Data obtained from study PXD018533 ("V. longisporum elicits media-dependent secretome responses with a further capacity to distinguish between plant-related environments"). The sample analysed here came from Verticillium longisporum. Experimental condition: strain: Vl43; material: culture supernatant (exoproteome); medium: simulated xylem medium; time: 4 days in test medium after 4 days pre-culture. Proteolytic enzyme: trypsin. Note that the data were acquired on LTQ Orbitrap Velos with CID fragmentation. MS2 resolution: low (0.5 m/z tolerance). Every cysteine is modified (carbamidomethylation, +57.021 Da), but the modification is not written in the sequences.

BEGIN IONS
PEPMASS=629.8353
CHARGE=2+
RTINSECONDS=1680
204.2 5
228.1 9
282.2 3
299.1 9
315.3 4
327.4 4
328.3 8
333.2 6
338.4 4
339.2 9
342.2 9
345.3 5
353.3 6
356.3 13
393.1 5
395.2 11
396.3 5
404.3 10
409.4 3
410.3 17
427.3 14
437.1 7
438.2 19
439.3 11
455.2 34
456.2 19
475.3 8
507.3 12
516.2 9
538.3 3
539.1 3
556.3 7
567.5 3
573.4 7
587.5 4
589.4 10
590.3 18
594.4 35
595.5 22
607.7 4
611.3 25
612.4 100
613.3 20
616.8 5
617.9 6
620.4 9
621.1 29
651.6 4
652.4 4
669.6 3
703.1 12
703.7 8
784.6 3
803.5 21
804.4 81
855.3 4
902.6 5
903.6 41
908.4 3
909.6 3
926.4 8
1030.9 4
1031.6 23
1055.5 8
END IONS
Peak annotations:
204.2	y2
333.2	y3
404.3	y4
475.3	y5
590.3	y6
804.4	y8
903.6	y9
1031.6	y10
516.2	y10²⁺
228.1	b2
356.3	b3
455.2	b4
556.3	b5
669.6	b6
784.6	b7
855.3	b8
926.4	b9
1055.5	b10
315.3	y3-H2O
338.4	b3-H2O
339.2	b3-NH3
437.1	b4-H2O
438.2	b4-NH3
538.3	b5-H2O
652.4	b6-NH3
908.4	b9-H2O
909.6	b9-NH3
328.3	a3
427.3	a4
621.1	prec-H2O²⁺
Top candidate: LNQVTLN(+0.98)AAEGK
ID confidence: 0.99
Modified residues: deamidation on N7
Theoretical neutral mass: 1257.6565 Da
Precursor mass error: -0.3 ppm
Bond coverage: 9 of 11
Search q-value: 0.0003
Residues the ladder does not order: L1-N2, G11-K12